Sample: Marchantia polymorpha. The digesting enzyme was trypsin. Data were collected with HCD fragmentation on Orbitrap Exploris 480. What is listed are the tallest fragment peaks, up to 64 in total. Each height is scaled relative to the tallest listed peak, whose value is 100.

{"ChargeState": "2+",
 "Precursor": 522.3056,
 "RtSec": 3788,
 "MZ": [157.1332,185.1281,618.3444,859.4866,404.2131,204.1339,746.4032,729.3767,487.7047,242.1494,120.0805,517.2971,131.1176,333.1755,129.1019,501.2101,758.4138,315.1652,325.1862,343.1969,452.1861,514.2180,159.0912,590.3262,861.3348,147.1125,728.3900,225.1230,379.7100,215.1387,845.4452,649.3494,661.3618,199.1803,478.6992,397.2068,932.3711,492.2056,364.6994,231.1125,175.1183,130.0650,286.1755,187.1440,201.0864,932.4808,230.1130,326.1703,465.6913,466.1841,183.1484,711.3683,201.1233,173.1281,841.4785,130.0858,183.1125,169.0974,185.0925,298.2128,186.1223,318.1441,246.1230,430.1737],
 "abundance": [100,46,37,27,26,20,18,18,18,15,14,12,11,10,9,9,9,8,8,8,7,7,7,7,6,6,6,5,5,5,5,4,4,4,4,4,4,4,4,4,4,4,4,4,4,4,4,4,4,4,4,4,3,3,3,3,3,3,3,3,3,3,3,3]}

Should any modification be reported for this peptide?
No modifications to list.

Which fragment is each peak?
y1 +K (147.1125), y2 +G (204.1339), y3 +E (333.1755), y4 +A (404.2131), y5 +I (517.2971), y6 +T (618.3444), y7 +Q (746.4032), y8 +L (859.4866), b2 +AI (185.1281), b3 +L (298.2128), y1-H2O (129.1019), y1-NH3 (130.0858), y2-H2O (186.1223), y3-H2O (315.1652), y7-H2O (728.3900), y7-NH3 (729.3767), y7-H2O++ (364.6994), y8-H2O (841.4785), a2 (157.1332), internal TI-CO (187.1440), internal AE (201.0864), internal TI (215.1387), internal QT (230.1130), internal LQ (242.1494), internal TIA (286.1755), internal LQT-H2O (325.1862), internal LQT (343.1969)

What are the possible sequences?
AILQTIAEGK (confident)

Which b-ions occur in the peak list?
b2 and b3.

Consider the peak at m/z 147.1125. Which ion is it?
The ion y1 accounts for m/z 147.1125: the last residue (K), charge 1+.